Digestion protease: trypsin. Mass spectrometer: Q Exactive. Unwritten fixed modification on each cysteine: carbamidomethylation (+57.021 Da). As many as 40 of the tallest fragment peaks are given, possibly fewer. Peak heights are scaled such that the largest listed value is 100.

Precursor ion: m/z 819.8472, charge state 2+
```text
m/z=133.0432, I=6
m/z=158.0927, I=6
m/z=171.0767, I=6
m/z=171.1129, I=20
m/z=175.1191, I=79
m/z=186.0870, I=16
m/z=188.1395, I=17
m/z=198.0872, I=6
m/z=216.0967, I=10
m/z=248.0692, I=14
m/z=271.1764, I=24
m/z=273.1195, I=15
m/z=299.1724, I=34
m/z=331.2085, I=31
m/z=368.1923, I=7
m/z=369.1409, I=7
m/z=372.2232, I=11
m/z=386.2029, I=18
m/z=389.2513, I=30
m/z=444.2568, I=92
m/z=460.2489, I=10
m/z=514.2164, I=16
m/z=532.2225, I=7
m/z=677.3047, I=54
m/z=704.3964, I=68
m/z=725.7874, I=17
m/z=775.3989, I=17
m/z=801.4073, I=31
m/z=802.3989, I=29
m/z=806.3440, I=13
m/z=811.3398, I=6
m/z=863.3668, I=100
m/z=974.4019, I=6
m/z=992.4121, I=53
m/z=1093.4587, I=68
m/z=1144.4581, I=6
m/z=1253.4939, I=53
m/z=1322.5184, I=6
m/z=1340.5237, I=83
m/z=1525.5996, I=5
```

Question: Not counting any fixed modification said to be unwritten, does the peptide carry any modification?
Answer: No modifications to list.

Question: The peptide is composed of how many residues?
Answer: Residue count: 15.

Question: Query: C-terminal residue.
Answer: Arginine, written R.

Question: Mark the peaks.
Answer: 175.1191 y1 | 331.2085 y3 | 460.2489 y4 | 677.3047 y6 | 806.3440 y7 | 863.3668 y8 | 992.4121 y9 | 1093.4587 y10 | 1253.4939 y11 | 1340.5237 y12 | 1525.5996 y14 | 171.1129 b2 | 299.1724 b3 | 386.2029 b4 | 158.0927 y1-17 | 974.4019 y9-18 | 1322.5184 y12-18 | 725.7874 y13-18^2 | 368.1923 b4-18 | 271.1764 a3 | 811.3398 precursor-17^2 | 186.0870 int(GQ) | 198.0872 int(QS-18) | 216.0967 int(QS) | 248.0692 int(SC) | 273.1195 int(GQS) | 133.0432 C(cam) immonium

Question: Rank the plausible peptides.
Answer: LGQSCTEGEGCEGVR
Posterior probability: 99%

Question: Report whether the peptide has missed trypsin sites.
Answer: Count: 0.

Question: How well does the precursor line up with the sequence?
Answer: The m/z calculates to 819.8460, so the error is +1.5 ppm.

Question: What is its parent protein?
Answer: Lipoprotein (MXAN_2551, Q1D9A3), residues 197 to 211; it is shared, with other genes numbering 1.